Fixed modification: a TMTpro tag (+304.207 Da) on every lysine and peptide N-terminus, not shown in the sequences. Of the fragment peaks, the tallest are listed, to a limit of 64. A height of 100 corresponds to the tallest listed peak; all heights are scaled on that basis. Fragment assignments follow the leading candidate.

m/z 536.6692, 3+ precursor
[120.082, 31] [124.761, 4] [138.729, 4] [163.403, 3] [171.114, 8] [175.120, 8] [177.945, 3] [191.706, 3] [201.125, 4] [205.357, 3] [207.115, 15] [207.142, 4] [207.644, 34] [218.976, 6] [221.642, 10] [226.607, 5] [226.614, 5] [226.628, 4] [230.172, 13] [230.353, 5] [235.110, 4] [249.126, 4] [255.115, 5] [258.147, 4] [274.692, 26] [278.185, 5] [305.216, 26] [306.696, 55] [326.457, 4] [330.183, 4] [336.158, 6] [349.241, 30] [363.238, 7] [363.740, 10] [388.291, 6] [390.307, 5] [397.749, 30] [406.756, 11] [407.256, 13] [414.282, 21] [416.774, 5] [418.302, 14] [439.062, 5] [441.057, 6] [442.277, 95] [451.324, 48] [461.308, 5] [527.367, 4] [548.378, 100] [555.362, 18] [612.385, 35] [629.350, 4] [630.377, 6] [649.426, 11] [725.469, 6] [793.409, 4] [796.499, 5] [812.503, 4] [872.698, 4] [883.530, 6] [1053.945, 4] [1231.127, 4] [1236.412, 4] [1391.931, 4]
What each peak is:
y1 +K: 451.324
y2 +P: 548.378
y2²⁺: 274.692
y3 +T: 649.426
y4 +F: 796.499
y5 +S: 883.530
b1 +H: 442.277
b1²⁺: 221.642
b2 +I: 555.362
b2²⁺: 278.185
b3 +G: 612.385
b3²⁺: 306.696
b4 +I: 725.469
b4²⁺: 363.238
b5 +S: 812.503
b5²⁺: 406.756
b5-H2O²⁺: 397.749
a1: 414.282
a2: 527.367
internal-IG: 171.114
internal-IS: 201.125
internal-SF-CO: 207.115
internal-SF: 235.110
internal-FT: 249.126
internal-GIS: 258.147
internal-SFT: 336.158
imm. F: 120.082
whole tag: 305.216
Best match: HIGISFTPK
Match confidence: firm
Theoretical neutral mass: 1606.9692 Da
Precursor mass error: +10.3 ppm
Explained intensity: 71%
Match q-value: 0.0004
From protein: Filamin-C (Flnc, Q8VHX6)
Position in protein: 2001-2009
Taxon: Mus musculus
Observed mass: 1606.986 Da
Residues whose order the peaks leave open: none

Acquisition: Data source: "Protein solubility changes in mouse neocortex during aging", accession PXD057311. organism=Mus musculus. Experimental condition: run type: fraction series; material: neocortex; fraction: basic pH fraction 30. Peptides were produced with trypsin as the protease. The instrument was Orbitrap Exploris 480, and the fragmentation method was HCD.